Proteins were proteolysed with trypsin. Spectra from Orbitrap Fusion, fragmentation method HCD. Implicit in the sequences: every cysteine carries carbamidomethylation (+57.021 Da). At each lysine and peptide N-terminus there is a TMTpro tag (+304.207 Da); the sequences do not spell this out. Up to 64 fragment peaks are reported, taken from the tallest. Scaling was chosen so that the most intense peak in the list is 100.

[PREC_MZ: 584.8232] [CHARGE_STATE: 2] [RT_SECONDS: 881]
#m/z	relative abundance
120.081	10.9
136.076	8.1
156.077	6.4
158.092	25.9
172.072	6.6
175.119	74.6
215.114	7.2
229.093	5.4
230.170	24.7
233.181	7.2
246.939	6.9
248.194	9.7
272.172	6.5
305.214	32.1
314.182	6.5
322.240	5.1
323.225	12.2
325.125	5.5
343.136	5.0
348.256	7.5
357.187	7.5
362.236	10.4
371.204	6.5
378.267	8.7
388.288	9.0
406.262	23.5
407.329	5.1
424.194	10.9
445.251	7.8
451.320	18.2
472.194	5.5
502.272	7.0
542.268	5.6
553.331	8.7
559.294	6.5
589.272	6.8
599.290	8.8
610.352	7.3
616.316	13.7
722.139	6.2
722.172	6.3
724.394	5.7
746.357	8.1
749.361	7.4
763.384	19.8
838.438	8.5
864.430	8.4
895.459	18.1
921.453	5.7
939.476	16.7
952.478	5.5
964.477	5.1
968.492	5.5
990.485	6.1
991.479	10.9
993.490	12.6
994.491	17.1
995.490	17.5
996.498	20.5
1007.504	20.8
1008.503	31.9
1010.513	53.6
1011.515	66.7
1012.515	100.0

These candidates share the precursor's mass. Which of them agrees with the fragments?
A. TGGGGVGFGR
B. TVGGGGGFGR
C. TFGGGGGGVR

C, i.e. TFGGGGGGVR. Counting the matched b and y ions gives 3 for A, 3 for B and 12 for C.

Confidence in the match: almost certain
Fragment assignments: 120.08 -> imm F; 158.09 -> y1-NH3+; 172.07 -> internal GGG; 175.12 -> y1+; 229.09 -> internal GGGG; 305.21 -> intact tag; 314.18 -> y3-NH3+; 371.20 -> y4-NH3+; 378.27 -> a1+; 406.26 -> b1+; 445.25 -> y5+; 502.27 -> y6+; 542.27 -> y7-NH3+; 553.33 -> b2+; 559.29 -> y7+; 599.29 -> y8-NH3+; 610.35 -> b3+; 616.32 -> y8+; 724.39 -> b5+; 746.36 -> y9-NH3+; 763.38 -> y9+; 838.44 -> b7+; 895.46 -> b8+